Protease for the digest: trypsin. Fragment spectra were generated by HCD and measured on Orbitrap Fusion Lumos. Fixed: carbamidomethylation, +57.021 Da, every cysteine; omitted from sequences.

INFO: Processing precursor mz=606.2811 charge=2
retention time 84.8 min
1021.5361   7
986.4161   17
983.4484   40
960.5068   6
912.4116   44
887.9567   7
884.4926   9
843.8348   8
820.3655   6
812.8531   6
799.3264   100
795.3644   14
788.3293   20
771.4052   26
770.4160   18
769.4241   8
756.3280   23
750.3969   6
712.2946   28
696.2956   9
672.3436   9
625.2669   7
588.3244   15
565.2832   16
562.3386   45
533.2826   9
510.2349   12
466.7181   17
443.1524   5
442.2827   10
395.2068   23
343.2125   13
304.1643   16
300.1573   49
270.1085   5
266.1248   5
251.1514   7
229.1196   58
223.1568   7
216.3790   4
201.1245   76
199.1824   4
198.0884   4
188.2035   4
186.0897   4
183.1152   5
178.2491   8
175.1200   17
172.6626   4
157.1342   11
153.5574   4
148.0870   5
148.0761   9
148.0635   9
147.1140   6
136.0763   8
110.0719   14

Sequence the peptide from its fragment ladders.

The neutral mass is 1210.548 Da for the 2+ precursor at m/z 606.2811.

Series: y; read from: C-terminus; start: water plus a proton (19.018):
y1 175.1200: +156.1022 = R
y3 395.2068: +220.0868 = a mass that would fit G + Y
y4 510.2349: +115.0281 = D
y5 625.2669: +115.0320 = D
y6 712.2946: +87.0277 = S
y7 799.3264: +87.0318 = S
y8 912.4116: +113.0852 = L/I
y9 983.4484: +71.0368 = A
How far from the last y ion to MH+? 228.11 = a mass that would fit D + L/I, or E + V, or M + P

b series read N-terminus first; origin at a proton (1.007):
b2 229.1196: +228.1123 = a mass that would fit D + L/I, or E + V, or M + P
b3 300.1573: +71.0377 = A

Partial sequence: [gap 228.1123]ALSSDD[gap 220.0868]R. Any L could be I.

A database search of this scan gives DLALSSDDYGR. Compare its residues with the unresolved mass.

228.1123 = DL (calculated 228.111)
220.0868 = YG (calculated 220.085)
Calculated mass 1210.547 Da; observed 1210.548 Da.

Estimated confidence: 0.99
Ions assigned:
  799.3264 y7
  201.1245 a2
  229.1196 b2
  300.1573 b3
  912.4116 y8
  983.4484 y9
  712.2946 y6
  395.2068 y3
  175.1200 y1
  510.2349 y4
  136.0763 Y immonium
  625.2669 y5